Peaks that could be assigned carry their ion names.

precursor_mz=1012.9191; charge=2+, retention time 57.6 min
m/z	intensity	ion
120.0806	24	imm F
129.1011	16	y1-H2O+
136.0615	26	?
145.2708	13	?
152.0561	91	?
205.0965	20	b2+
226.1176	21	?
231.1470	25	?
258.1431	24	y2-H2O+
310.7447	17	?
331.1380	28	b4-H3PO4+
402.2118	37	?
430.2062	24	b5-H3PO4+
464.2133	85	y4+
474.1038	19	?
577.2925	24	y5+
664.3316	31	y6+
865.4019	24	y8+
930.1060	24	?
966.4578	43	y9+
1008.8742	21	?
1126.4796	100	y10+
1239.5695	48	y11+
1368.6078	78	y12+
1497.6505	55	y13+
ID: GFGS[+79.9663]VEELC[+57.0215]TNSSLGMEK
Estimated probability: 99%
Modifications: phosphorylation on S4 and carbamidomethylation on C9
Calculated mass: 2023.8268 Da
Precursor mass error: -1.6 ppm
Intensity explained: 68%
Organism: Homo sapiens
Observed mass: 2023.824 Da
Residues whose order the peaks leave open: G1-F2, G3-V5, N11-S12, G15-K18

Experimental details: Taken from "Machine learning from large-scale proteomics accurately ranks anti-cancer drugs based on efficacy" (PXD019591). The sample was sourced from Homo sapiens. Experimental condition: material: cancer cell line. The protease here was trypsin. Acquisition was done on Q Exactive Plus.